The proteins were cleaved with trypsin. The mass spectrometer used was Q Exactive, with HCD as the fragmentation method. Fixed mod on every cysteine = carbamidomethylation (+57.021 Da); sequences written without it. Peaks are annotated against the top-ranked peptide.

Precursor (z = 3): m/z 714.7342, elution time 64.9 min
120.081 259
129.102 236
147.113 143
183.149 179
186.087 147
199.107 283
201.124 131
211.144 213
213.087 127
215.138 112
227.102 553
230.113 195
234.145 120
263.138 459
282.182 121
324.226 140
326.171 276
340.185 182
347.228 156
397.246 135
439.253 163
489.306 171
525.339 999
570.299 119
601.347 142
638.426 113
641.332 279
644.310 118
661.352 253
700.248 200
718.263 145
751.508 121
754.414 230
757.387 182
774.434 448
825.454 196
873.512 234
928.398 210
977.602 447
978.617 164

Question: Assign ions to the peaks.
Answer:
m/z 147.11: y1
m/z 525.34: y5
m/z 638.43: y6
m/z 751.51: y7
m/z 977.60: y9
m/z 489.31: y9++
m/z 213.09: b2
m/z 326.17: b3
m/z 439.25: b4
m/z 570.30: b5
m/z 641.33: b6
m/z 754.41: b7
m/z 825.45: b8
m/z 129.10: y1-H2O
m/z 201.12: y2-NH3
m/z 282.18: PLA internal
m/z 324.23: PLI internal
m/z 340.19: PEI internal

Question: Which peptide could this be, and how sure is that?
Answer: DPLIMALANPEPEILPPLAK
Estimated probability: 0.99
Also possible: nothing close

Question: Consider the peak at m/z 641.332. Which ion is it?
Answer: For m/z 641.332, the assignment is b6: the first 6 residues (DPLIMA), charge 1+.

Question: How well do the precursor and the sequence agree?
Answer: The mass error is +0.1 ppm, as the calculated m/z is 714.7341.

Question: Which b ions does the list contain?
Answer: b2, b3, b4, b5, b6, b7 and b8.

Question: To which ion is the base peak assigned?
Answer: Peak m/z 525.339 -> y5: the last 5 residues (PPLAK), charge 1+.